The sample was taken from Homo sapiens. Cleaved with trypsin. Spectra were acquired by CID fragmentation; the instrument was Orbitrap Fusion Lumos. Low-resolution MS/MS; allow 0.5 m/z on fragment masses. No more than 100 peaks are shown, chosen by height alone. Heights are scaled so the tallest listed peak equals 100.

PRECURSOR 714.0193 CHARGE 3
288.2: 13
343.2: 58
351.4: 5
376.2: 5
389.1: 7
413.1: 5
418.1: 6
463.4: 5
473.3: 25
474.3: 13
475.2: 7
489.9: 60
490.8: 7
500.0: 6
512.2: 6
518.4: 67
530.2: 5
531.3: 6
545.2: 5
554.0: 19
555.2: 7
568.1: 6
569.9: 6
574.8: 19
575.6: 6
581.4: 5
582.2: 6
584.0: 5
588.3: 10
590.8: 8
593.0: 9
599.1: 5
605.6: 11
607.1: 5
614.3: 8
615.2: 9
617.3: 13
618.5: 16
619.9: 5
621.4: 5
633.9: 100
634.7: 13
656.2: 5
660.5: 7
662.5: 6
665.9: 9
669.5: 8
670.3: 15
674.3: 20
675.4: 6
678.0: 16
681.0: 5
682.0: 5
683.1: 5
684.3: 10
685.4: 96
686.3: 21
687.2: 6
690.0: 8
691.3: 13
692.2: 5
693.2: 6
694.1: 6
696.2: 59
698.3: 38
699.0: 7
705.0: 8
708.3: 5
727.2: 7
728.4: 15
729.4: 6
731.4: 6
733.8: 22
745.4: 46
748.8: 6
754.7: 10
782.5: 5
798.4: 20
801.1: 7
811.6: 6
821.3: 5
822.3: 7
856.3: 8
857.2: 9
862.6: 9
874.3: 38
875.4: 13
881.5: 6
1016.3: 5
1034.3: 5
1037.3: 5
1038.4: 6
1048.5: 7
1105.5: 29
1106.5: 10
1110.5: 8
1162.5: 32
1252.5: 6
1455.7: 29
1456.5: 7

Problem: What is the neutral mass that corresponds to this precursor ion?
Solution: 2139.036 Da [(m/z − 1.00728) × 3].

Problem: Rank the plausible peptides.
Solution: VTDTQEAEC[+57.0215]AGPPVPDPK[+229.1629], 99%

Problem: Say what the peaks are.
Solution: 288.2 (a3) | 343.2 (y4^2) | 376.2 (y1) | 473.3 (y2) | 489.9 (y7^2) | 545.2 (b5) | 554.0 (y9^2) | 588.3 (y3) | 633.9 (y10^2) | 674.3 (b6) | 675.4 (b6 13C) | 685.4 (y4) | 686.3 (y4 13C) | 698.3 (y11^2) | 728.4 (b14^2) | 733.8 (y12^2) | 745.4 (b7) | 798.4 (y13^2) | 862.6 (y14^2) | 874.3 (b8) | 875.4 (b8 13C) | 881.5 (y6) | 1034.3 (b9) | 1105.5 (b10) | 1106.5 (b10 13C) | 1162.5 (b11) | 1455.7 (b14) | 1456.5 (b14 13C)

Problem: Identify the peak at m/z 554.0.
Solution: Identity of m/z 554.0: y9^2 - the last 9 residues (AGPPVPDPK), charge 2+.

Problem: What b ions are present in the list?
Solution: b5, b6, b7, b8, b9, b10, b11 and b14.

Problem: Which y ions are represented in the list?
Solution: y1, y2, y3, y4, y6, y7, y9, y10, y11, y12, y13 and y14.